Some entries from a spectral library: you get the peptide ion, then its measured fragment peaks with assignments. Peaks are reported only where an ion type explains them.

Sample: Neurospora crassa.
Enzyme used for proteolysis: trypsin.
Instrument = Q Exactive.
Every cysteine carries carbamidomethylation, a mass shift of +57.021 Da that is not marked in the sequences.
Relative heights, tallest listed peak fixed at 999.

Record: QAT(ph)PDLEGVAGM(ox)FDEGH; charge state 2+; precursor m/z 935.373
110.072;684 <immonium H>
120.081;355 <immonium F>
156.077;999 <y1>
183.077;484 <b2-NH3>
185.092;279 <int. PD-CO>
200.103;263 <b2>
213.089;324 <int. PD>
213.099;451 <y2>
283.141;422 <b3-H3PO4>
324.128;259 <y3-H2O>
326.174;228 <int. PDL>
342.142;444 <y3>
364.090;299 <b3-NH3>
381.117;472 <b3>
457.168;252 <y4>
576.171;416 <b5-NH3>
604.235;245 <y5>
744.296;279 <y7-CH4SO>
808.281;232 <y7>
815.333;364 <y8-CH4SO>
879.333;264 <y8>
971.423;256 <y10-CH4SO>
Chance of being right: 0.99

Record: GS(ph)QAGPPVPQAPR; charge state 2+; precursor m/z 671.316
101.071;260 <immonium Q>
112.088;158 <immonium R-NH3>
158.093;148 <y1-NH3>
175.119;818 <y1>
255.110;457 <b3-H3PO4>
272.173;338 <y2>
297.157;160 <int. PQA>
326.146;221 <b4-H3PO4>
431.252;518 <y8(2+)>
568.322;999 <y5>
764.442;328 <y7>
861.499;511 <y8>
918.518;594 <y9>
989.551;223 <y10>
Chance of being right: 0.99

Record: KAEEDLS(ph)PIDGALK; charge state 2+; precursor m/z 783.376
101.108;82 <a1>
129.103;999 <y1-H2O>
130.086;265 <y1-NH3>
147.113;440 <y1>
182.129;68 <b2-H2O>
183.114;78 <b2-NH3>
200.140;147 <b2>
242.187;59 <y2-H2O>
244.094;107 <int. DGA>
260.197;282 <y2>
311.172;106 <b3-H2O>
326.171;75 <int. PID>
329.182;117 <b3>
331.234;60 <y3>
388.256;487 <y4>
454.231;73 <int. PIDGA>
458.228;60 <b4>
503.284;224 <y5>
540.765;76 <b10-H3PO4(2+)>
555.244;62 <b5-H2O>
569.274;101 <b11-H3PO4(2+)>
573.254;124 <b5>
713.421;349 <y7>
734.391;330 <parent-H3PO4(2+)>
755.362;133 <b7-H3PO4>
895.531;140 <y9-H3PO4>
965.500;57 <b9-H3PO4>
1010.550;68 <y10-H3PO4>
1080.519;69 <b10-H3PO4>
1139.603;93 <y11-H3PO4>
1208.574;96 <b12-H3PO4>
1268.639;70 <y12-H3PO4>
1339.680;118 <y13-H3PO4>
Chance of being right: 0.99

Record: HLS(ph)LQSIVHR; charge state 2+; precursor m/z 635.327
110.072;999 <immonium H>
112.087;77 <immonium R-NH3>
158.093;66 <y1-NH3>
175.119;443 <y1>
201.124;250 <int. SI>
223.156;397 <a2>
251.151;679 <b2>
312.179;64 <y2>
320.173;77 <b3-H3PO4>
586.341;173 <parent-H3PO4(2+)>
611.362;92 <y5>
739.425;77 <y6>
852.510;151 <y7>
921.528;345 <y8-H3PO4>
1034.615;127 <y9-H3PO4>
Chance of being right: 0.99